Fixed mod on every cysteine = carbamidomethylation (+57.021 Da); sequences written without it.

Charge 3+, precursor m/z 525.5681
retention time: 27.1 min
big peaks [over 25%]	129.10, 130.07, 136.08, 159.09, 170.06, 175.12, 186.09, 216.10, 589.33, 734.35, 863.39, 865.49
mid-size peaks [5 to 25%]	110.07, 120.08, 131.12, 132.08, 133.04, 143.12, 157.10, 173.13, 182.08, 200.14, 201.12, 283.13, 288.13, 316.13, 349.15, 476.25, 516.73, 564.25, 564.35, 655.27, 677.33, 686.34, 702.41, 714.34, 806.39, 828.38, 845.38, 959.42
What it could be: {"LCNDLMNCLHER": "fairly confident, 90%"}
PTMs: only the fixed ones
Calculated mass: 1573.6800 Da
Intensity explained: 11%
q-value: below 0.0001
Source protein: Protein kinase C and casein kinase substrate in neurons 2 (PACSIN2, A0A8D2ZP16)
Residues: 36-47
Species: Scophthalmus maximus
Precursor neutral mass: 1573.682 Da
Stretches of unproven order: L1-L5, C8-E11
Assigned peaks: 175.12 -> y1+; 714.34 -> y5+; 828.38 -> y6+; 959.42 -> y7+; 110.07 -> imm. H; 133.04 -> imm. C(cam)
Apparently also in the isolation window: WEGIEMER (2+, m/z 525.24): 316.13 -> b2+; 564.25 -> y4+; 677.33 -> y5+; 734.35 -> y6+; 863.39 -> y7+

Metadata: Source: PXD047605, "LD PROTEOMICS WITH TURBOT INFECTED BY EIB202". The origin of the sample is Scophthalmus maximus. Digestion enzyme: trypsin. Spectra were acquired by HCD fragmentation; the instrument was Q Exactive HF.